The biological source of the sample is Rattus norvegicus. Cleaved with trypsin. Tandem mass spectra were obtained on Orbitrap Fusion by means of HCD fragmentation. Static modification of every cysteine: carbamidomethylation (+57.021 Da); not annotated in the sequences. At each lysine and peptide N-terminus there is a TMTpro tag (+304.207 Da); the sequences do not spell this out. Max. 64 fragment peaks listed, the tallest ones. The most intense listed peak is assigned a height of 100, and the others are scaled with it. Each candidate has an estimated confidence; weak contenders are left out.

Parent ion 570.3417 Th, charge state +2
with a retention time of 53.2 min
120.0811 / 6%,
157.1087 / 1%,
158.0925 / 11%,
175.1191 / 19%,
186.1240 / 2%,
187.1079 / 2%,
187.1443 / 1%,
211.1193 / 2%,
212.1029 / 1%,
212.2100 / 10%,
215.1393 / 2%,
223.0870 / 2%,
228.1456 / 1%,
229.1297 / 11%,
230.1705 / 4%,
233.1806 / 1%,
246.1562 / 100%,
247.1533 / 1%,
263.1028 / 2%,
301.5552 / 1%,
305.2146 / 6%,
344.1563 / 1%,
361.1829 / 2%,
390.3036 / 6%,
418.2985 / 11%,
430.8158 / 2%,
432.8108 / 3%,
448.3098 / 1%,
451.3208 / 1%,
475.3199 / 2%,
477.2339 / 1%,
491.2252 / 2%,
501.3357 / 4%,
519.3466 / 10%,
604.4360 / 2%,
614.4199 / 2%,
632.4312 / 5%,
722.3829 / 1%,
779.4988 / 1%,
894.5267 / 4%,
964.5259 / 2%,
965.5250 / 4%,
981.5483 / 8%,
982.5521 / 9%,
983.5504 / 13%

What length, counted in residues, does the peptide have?
7 residues long.

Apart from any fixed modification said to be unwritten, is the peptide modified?
No, nothing to report.

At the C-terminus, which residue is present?
Arginine (R)

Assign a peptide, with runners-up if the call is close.
LTIFDAR (almost certain, 98%)

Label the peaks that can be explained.
- 175.1191: y1
- 246.1562: y2
- 361.1829: y3
- 722.3829: y6
- 418.2985: b1
- 519.3466: b2
- 632.4312: b3
- 779.4988: b4
- 894.5267: b5
- 157.1087: y1-H2O
- 158.0925: y1-NH3
- 228.1456: y2-H2O
- 229.1297: y2-NH3
- 344.1563: y3-NH3
- 491.2252: y4-NH3
- 501.3357: b2-H2O
- 614.4199: b3-H2O
- 390.3036: a1
- 604.4360: a3
- 187.1443: TI-CO internal
- 215.1393: TI internal
- 263.1028: FD internal
- 477.2339: TIFD internal
- 120.0811: Imm-F
- 305.2146: tag ion